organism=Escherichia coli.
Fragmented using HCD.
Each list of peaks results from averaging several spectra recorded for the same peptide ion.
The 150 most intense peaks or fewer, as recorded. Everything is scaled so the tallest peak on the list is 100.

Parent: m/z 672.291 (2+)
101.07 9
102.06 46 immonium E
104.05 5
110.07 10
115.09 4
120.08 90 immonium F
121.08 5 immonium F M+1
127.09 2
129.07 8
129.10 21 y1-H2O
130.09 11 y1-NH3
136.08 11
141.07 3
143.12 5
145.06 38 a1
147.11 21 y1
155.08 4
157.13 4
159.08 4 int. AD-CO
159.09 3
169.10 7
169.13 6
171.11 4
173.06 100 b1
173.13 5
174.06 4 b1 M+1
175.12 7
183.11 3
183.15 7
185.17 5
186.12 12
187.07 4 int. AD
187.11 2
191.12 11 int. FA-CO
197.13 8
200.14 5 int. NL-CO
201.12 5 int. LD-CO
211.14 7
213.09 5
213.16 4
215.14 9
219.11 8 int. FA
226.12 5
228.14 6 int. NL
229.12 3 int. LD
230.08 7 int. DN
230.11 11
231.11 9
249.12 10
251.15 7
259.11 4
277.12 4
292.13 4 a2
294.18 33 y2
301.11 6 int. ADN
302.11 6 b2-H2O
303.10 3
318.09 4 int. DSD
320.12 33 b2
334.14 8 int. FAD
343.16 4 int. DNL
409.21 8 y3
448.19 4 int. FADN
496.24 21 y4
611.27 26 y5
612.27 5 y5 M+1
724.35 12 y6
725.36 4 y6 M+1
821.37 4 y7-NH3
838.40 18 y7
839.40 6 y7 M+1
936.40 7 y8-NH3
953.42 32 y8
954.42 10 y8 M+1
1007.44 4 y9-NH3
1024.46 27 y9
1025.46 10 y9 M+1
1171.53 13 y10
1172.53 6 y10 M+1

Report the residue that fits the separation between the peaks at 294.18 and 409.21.
The residue mass of aspartate (D) is 115.03, which matches the gap of 115.03.

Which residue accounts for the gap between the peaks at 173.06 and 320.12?
The spacing comes out at 147.06. That corresponds to phenylalanine (F), residue mass 147.07.

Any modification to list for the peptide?
Yes, it carries carbamylation on the N-terminus.

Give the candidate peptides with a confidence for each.
(carb)-EFADNLDSDFK
Posterior probability: 0.99

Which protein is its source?
Small ribosomal subunit protein uS3 (rpsC, P0A7V3), residues 28 to 38.